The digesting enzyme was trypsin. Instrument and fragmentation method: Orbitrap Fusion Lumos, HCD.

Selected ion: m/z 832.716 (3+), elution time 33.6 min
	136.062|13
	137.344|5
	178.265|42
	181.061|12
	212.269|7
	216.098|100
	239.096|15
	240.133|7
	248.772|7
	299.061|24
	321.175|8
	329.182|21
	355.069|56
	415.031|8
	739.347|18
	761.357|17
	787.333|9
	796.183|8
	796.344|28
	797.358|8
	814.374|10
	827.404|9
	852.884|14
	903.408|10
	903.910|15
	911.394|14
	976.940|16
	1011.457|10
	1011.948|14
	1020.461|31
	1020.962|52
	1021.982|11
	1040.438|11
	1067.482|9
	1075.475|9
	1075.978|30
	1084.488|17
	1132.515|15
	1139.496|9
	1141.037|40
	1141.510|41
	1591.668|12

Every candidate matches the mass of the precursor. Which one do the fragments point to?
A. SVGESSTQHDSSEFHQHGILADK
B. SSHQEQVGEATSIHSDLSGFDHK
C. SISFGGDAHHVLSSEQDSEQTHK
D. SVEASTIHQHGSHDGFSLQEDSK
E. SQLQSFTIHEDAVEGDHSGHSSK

E. The matched b and y ions number 0 for A, 2 for B, 0 for C, 1 for D and 15 for E.

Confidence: very high, 99%
Annotation: b2 at 216.098; y19(2+)+i at 1020.962; y21(2+) at 1141.037; y19(2+) at 1020.461; y20-NH3(2+) at 1075.978; y15(2+) at 796.344; b3 at 329.182; y7 at 739.347; y20(2+) at 1084.488; y18(2+) at 976.940; y17(2+)+i at 903.910; y21-NH3(2+) at 1132.515; y9 at 911.394; y16(2+) at 852.884; y19-NH3(2+) at 1011.948; y15 at 1591.668; y10 at 1040.438; y17(2+) at 903.408; b19-NH3(2+) at 1011.457; y15-H2O(2+) at 787.333; y20-H2O(2+) at 1075.475; y11 at 1139.496; y3 at 321.175